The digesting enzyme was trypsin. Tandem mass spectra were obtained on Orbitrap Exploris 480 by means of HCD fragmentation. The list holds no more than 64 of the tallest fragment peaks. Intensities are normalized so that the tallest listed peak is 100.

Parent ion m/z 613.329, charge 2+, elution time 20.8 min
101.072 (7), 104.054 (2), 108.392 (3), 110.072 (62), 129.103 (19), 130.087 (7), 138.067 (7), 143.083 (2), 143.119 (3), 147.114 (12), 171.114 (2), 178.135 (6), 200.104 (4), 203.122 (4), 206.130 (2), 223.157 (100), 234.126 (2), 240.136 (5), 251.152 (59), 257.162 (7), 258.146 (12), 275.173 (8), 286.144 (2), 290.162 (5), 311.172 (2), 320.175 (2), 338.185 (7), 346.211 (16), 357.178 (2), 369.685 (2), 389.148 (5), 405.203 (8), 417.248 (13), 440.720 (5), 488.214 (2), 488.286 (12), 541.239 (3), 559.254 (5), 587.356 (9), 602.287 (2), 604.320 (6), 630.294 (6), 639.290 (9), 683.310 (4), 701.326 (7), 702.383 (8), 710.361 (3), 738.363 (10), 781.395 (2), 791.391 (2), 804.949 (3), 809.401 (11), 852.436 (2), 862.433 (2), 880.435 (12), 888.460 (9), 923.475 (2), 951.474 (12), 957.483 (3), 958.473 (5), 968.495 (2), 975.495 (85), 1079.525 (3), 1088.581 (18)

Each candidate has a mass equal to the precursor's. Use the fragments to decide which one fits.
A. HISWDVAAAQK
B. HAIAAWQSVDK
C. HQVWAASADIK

Answer: A
Per candidate, the matched b and y ions number 21 for A, 3 for B and 5 for C.

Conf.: high
Peak annotations:
Imm-Q	101.072
Imm-H	110.072
y1-H2O	129.103
y1-NH3	130.087
internal-AA	143.083
internal-VA-CO	143.119
y1	147.114
internal-VA	171.114
internal-AQ	200.104
a2	223.157
b2	251.152
y2-H2O	257.162
y2-NH3	258.146
y2	275.173
internal-DVA	286.144
b3-H2O	320.175
b3	338.185
y3	346.211
internal-DVAA	357.178
b6++	369.685
internal-SWD	389.148
b7++	405.203
y4	417.248
b8++	440.720
internal-SWDV	488.214
y5	488.286
y6	587.356
precursor-H2O++	604.320
b5	639.290
y7	702.383
b6	738.363
b7-H2O	791.391
b7	809.401
a8	852.436
b8-H2O	862.433
b8	880.435
y8	888.460
a9	923.475
b9	951.474
y9-H2O	957.483
y9-NH3	958.473
y9	975.495
b10	1079.525
y10	1088.581